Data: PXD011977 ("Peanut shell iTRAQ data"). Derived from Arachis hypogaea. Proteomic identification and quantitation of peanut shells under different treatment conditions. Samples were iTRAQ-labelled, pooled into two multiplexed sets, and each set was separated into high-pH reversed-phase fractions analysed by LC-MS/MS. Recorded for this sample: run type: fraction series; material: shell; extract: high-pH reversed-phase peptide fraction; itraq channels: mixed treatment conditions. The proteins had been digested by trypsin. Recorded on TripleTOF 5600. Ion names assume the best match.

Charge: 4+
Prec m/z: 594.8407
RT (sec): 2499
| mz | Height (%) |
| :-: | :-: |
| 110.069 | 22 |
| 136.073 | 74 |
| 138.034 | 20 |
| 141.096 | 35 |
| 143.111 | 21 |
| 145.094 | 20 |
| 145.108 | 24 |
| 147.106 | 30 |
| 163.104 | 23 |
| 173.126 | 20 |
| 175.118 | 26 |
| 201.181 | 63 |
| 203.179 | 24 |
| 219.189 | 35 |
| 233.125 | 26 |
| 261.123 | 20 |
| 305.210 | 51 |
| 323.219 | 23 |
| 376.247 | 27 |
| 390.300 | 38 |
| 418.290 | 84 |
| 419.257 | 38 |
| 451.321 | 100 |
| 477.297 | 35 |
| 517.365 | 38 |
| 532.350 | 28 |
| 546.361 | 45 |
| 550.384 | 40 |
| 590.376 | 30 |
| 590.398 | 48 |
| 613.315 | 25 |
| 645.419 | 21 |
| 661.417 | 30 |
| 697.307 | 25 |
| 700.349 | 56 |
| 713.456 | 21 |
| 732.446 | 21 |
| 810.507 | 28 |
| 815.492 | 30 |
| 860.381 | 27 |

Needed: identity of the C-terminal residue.
Lysine, K.

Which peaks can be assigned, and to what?
451.321 y1 | 136.073 imm Y | 305.210 tag ion | 550.384 y2 | 477.297 b2 | 590.376 b3 | 815.492 b6-H2O | 661.417 b4 | 810.507 y4 | 732.446 b5 | 713.456 y3

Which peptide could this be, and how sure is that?
[iTRAQ8plex]-TALAATVGIDSDFPYVK[iTRAQ8plex] (very strong, 99%)

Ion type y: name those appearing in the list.
y1, y2, y3 and y4.